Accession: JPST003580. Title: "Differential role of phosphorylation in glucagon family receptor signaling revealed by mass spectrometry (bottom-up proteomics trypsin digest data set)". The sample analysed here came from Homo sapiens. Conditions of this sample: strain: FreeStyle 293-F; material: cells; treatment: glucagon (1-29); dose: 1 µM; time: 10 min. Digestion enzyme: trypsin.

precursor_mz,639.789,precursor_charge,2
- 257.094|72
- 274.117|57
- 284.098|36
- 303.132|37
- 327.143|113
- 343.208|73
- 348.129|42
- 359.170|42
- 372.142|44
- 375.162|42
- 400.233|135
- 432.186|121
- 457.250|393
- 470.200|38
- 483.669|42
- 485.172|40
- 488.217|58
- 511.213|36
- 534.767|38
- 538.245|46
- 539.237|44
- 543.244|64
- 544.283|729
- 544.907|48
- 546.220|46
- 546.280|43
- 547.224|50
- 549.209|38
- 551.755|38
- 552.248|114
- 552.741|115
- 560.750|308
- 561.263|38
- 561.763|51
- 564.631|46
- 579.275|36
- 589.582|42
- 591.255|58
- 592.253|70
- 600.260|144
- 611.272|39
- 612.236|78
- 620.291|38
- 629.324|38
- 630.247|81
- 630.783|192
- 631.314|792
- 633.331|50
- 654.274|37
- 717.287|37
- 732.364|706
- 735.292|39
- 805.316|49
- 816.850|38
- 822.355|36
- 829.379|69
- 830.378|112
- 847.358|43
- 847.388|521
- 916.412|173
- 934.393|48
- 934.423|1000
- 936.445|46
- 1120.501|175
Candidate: GTWSDTSSGGPAR, secure, 99%
Mods: none
Bonds covered: 10 of 12
Protein match: Protein transport protein Sec61 subunit alpha isoform 1 (SEC61A1, P61619)
Protein positions: 322-334
Taxon: Homo sapiens
Neutral mass: 1277.563 Da
Specificity: one end was not made by the enzyme
Order not shown by the fragments: P11-R13
Marked peaks: 343.208 = y3 +PAR, 400.233 = y4 +G, 457.250 = y5 +G, 544.283 = y6 +S, 631.314 = y7 +S, 732.364 = y8 +T, 847.388 = y9 +D, 934.423 = y10 +S, 1120.501 = y11 +W, 560.750 = y11++, 611.272 = y12++ +T, 432.186 = b4, 735.292 = b7 +DTS, 829.379 = y9-H2O, 916.412 = y10-H2O, 327.143 = b3-H2O, 630.247 = b6-H2O, 717.287 = b7-H2O, 630.783 = p-H2O++, 274.117 = WS internal, 375.162 = TWS internal